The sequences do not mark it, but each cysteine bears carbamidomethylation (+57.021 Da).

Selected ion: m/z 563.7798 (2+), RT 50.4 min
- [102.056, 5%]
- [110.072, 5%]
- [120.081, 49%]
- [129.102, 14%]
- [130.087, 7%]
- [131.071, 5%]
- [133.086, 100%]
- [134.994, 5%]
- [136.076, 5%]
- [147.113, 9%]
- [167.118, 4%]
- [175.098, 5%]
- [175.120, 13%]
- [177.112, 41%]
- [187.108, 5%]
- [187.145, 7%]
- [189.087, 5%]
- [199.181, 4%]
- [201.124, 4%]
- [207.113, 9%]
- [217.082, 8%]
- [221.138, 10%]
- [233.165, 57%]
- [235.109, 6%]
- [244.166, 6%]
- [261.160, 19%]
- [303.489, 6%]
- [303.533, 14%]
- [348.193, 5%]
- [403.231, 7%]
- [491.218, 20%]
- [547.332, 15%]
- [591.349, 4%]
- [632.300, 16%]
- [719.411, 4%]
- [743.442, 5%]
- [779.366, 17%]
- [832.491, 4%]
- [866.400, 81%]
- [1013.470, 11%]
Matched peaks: 102.056 immonium E, 120.081 immonium F, 175.120 y1, 207.113 int(FS-CO), 233.165 a2, 235.109 int(FS), 261.160 b2, 348.193 b3, 403.231 y3, 632.300 y5, 779.366 y6, 866.400 y7, 1013.470 y8
Top candidate: LFSFNDVER, almost certain
Elemental formula: C51H75N13O16 | Theoretical neutral mass: 1125.5455 Da | Cleavages seen: 6 of 8 | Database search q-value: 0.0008 | Precursor neutral mass: 1125.545 Da | Order taken from the database: N5-D6, V7-E8

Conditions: Derived from Cohnella sp. The digestion used trypsin. Spectra from Q Exactive HF, fragmentation method HCD.